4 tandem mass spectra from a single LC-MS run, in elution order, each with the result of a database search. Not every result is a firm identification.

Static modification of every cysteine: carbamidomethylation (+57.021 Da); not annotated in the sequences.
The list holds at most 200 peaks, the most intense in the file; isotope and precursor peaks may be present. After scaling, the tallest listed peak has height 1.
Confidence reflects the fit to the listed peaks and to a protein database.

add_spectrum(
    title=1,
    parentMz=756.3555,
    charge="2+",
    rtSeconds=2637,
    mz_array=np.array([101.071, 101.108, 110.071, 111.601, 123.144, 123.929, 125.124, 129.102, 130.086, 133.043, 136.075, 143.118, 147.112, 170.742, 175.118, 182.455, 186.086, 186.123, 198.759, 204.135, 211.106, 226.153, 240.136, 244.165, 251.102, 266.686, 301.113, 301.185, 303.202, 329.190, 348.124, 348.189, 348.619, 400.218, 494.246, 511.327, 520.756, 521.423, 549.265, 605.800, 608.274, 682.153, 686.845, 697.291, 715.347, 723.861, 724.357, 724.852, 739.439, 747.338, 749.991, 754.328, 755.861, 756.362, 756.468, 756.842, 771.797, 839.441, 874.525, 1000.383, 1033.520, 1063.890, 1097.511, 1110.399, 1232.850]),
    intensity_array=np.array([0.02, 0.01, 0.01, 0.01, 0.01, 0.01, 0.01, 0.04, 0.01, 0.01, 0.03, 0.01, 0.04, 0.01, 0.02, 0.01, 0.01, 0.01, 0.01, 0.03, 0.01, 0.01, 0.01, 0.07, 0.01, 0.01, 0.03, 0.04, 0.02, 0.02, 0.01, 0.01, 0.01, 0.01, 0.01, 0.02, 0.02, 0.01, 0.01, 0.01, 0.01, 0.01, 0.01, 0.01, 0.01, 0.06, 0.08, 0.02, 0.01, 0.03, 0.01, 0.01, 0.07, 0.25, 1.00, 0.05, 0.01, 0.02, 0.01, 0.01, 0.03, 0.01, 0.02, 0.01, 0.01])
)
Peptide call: DGQIGHM[+15.9949]MNPIGPK picked at isotope +1 - possible, 60% / DGQIGHMM[+15.9949]NPIGPK picked at isotope +1 - unlikely, 30%
Positional isomers that this scan does not fully resolve.
Protein: ABM domain-containing protein (AXG93_4003s1210, A0A176W995)
Fragment assignments (first sequence):
756.362	precursor^2+ 13C
724.357	precursor-CH4SO^2+ 13C
244.165	y2
755.861	precursor^2+
723.861	precursor-CH4SO^2+
129.102	y1-H2O
301.185	y3
147.112	y1
301.113	b3
747.338	precursor-NH3^2+
1033.520	y10-CH4SO
511.327	y5
101.071	imm Q
1097.511	y10
520.756	y9^2+
839.441	y8-CH4SO
226.153	y2-H2O
110.071	imm H
101.108	imm K
130.086	y1-NH3
605.800	y11^2+
549.265	y10^2+
1000.383	b9
608.274	b6

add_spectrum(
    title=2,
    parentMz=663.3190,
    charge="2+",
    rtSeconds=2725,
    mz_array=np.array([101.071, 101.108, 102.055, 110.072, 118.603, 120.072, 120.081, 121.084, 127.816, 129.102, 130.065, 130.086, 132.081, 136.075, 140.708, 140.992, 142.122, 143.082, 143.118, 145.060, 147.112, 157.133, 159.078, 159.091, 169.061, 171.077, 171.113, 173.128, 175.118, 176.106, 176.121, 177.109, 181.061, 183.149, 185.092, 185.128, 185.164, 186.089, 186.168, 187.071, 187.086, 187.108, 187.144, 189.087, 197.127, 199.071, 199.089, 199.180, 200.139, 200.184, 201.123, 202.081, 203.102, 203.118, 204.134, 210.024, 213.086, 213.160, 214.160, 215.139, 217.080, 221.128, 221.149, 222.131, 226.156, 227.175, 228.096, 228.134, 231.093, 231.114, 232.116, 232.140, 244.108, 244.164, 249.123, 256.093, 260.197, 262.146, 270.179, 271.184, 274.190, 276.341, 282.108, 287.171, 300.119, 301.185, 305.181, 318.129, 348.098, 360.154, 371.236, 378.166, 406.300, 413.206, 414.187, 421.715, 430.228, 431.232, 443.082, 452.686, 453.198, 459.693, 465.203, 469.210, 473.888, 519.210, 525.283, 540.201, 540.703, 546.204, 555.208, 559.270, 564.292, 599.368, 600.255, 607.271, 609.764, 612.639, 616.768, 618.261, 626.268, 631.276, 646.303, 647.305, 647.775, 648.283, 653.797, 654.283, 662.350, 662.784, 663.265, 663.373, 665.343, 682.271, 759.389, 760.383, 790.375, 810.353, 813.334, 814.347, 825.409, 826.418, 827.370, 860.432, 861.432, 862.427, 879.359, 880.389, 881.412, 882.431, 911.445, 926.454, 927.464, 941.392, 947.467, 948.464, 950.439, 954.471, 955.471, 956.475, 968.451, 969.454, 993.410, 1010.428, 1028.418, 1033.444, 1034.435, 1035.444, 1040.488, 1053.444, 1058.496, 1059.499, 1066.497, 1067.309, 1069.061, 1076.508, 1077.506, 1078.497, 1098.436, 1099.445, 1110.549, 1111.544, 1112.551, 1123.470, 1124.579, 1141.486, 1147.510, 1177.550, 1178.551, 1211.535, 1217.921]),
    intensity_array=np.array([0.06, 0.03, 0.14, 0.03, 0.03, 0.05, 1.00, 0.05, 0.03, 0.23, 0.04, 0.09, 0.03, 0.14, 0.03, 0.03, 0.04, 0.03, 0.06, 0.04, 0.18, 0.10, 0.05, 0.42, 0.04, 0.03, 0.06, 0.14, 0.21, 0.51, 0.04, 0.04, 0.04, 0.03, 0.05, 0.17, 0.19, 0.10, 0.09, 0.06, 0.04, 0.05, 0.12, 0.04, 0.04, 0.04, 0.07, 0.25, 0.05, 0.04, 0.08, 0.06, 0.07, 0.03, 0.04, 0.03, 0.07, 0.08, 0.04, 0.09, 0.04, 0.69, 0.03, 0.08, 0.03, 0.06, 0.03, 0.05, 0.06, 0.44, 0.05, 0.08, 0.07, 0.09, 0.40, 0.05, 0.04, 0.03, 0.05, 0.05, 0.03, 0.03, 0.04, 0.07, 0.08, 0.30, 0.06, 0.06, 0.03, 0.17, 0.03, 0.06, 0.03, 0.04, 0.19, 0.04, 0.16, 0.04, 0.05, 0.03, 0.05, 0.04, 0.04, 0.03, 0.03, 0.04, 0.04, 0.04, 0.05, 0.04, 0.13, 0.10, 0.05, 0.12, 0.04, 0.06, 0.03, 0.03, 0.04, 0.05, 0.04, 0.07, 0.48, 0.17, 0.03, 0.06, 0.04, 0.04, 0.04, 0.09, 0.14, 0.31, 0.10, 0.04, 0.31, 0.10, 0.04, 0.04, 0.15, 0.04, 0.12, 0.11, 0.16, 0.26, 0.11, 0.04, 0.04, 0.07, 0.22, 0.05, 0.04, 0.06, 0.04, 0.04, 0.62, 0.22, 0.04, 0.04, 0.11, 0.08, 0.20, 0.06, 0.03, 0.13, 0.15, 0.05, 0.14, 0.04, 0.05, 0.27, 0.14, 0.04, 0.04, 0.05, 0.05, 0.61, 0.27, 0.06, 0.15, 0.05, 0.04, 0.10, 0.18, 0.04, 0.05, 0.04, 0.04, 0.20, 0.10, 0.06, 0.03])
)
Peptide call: FTESTLSEEGPK picked at isotope +1 - confident, 99%
Mods: none
Chemical formula: C57H89N13O23
Bond coverage: 11 of 11
Protein: Rhodanese domain-containing protein (AXG93_3017s1180, A0A176WGH2)
Fragment assignments:
120.081	imm F
221.128	a2
947.467	y9
1076.508	y10
646.303	y6
231.114	b2-H2O
249.123	b2
759.389	y7
301.185	y3
1077.506	y10 13C
860.432	y8
129.102	y1-H2O
948.464	y9 13C
1177.550	y11
147.112	y1
360.154	b3-H2O
647.305	y6 13C
430.228	y4
1058.496	y10-H2O
173.128	LS-CO internal
102.055	imm E
187.144	TL-CO internal
861.432	y8 13C
1178.551	y11 13C
559.270	y5
244.164	y2
130.086	y1-NH3
215.139	TL internal
300.119	TES-H2O internal
201.123	LS internal
222.131	a2 13C
187.071	EG internal
378.166	b3
318.129	TES internal
121.084	imm F 13C
232.116	b2-H2O 13C
169.061	EG-H2O internal
431.232	y4 13C
199.071	ES-H2O internal
413.206	y4-NH3
1059.499	y10-H2O 13C
197.127	TL-H2O internal
421.715	y8-H2O^2+
217.080	ES internal
189.087	ST internal
226.156	y2-H2O
101.108	imm K
171.077	ST-H2O internal

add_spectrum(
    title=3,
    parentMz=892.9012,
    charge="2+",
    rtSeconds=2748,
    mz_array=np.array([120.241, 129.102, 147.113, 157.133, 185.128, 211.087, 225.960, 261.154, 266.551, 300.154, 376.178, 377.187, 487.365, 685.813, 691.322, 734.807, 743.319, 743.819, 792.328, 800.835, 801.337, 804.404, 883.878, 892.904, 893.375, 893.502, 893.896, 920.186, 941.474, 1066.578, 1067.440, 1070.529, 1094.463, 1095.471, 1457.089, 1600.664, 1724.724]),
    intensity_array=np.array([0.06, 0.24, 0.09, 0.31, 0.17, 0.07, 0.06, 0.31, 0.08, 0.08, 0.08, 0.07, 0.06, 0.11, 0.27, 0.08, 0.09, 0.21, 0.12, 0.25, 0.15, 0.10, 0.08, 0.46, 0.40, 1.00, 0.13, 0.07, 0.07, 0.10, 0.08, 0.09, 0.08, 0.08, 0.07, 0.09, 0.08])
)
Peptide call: AIDN[+0.9840]GNEEHISLDDNK - probable, 95%
Mods: deamidation on N4
Chemical formula: C72H113N21O32
Bond coverage: 9 of 15
Protein: Kinesin-like calmodulin-binding protein (AXG93_4225s1170, A0A176WSK4)
Fragment assignments:
157.133	a2
261.154	y2
691.322	y6
800.835	y14^2+
129.102	y1-H2O
185.128	b2
801.337	y14^2+ 13C
792.328	y14-NH3^2+
685.813	y12^2+
804.404	y7
1600.664	y14
743.319	y13^2+
147.113	y1
1094.463	b10
883.878	precursor-H2O^2+
734.807	y13-NH3^2+
376.178	y3
1095.471	b10 13C
300.154	b3
941.474	y8

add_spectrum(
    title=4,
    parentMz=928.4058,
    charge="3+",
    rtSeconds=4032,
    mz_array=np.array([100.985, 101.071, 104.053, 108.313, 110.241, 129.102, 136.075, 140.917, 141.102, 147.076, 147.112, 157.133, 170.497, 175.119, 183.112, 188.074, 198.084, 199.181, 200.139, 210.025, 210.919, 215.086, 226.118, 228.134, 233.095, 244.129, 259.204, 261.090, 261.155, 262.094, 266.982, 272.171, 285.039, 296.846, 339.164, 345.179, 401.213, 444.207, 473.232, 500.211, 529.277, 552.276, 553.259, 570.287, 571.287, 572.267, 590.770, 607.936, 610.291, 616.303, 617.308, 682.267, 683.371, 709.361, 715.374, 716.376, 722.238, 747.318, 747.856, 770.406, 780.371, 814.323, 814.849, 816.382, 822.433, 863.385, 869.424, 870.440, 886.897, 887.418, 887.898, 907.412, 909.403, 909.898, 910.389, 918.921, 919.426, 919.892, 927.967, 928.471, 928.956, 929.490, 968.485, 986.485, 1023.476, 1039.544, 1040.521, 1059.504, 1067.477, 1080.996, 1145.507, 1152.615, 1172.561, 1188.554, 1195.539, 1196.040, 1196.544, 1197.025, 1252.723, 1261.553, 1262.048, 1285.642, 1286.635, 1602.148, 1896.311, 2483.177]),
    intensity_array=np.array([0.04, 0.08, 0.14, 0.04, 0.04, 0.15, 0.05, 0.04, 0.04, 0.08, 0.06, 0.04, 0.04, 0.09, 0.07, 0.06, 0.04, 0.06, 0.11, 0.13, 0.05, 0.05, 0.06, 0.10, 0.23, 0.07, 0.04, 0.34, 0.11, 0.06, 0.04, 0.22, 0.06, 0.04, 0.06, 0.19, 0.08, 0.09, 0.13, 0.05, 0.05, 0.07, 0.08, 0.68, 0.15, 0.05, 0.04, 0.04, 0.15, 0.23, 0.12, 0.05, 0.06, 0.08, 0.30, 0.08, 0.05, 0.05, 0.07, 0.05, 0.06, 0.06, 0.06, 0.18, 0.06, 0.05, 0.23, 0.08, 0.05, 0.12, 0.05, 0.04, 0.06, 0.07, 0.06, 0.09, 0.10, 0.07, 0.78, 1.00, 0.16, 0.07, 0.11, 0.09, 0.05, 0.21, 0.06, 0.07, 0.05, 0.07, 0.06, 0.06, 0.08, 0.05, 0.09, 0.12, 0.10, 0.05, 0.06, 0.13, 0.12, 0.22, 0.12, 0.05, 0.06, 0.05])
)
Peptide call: MEMTEN[+0.9840]EVEEKQDEMNVVSQEPR picked at isotope +1 - likely, 65% / MEMTENEVEEKQDEMNVVSQEPR picked at isotope +2 - unlikely, 25%
Deamidation and a 13C precursor both add about 1 Da.
Fragment assignments (first sequence):
261.090	b2
715.374	y6
233.095	a2
616.303	y5
272.171	y2
104.053	imm M
1261.553	y21^2+
617.308	y5 13C
1262.048	y21^2+ 13C
444.207	VSQE internal
175.119	y1
716.376	y6 13C
401.213	y3
101.071	imm Q
1080.996	y18^2+
909.898	y15^2+ 13C
1059.504	y9
909.403	y15^2+
262.094	b2 13C
1145.507	y19^2+
780.371	y13^2+
1023.476	y17^2+
1188.554	y10
529.277	y4

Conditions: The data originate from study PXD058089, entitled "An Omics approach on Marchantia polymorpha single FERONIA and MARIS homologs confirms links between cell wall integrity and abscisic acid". Source species: Marchantia polymorpha. Proteolysis was carried out with trypsin. These are HCD spectra acquired on Q Exactive Plus.